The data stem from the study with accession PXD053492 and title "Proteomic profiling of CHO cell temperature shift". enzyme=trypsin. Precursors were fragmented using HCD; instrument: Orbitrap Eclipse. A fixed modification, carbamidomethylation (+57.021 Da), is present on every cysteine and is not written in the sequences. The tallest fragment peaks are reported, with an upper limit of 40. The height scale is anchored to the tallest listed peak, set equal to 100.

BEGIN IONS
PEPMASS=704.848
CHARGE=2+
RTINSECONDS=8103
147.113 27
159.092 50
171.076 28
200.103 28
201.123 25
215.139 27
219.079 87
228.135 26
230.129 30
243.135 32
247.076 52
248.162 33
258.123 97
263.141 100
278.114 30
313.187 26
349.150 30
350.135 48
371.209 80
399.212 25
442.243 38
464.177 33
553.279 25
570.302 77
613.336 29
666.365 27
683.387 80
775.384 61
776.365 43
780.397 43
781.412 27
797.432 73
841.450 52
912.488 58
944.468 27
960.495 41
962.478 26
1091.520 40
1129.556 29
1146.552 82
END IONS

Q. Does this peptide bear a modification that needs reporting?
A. The answer is no.

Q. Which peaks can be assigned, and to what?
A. y2 +ML = 263.141, b2 +WA = 258.123, b3 +I = 371.209, b4 +A = 442.243, b5 +Q = 570.302, b6 +L = 683.387, b7 +N = 797.432, b8 +Y = 960.495, b10 +AD = 1146.552, b5-NH3 = 553.279, b6-NH3 = 666.365, b7-NH3 = 780.397, a2 = 230.129, AQ internal = 200.103, DM-CO internal = 219.079, LN internal = 228.135, DM internal = 247.076, NY internal = 278.114, IAQ internal = 313.187, NYA internal = 349.150, YAD internal = 350.135, NYAD internal = 464.177, immonium W = 159.092

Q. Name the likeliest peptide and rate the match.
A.
  WAIAQLNYADML (confidence 0.99)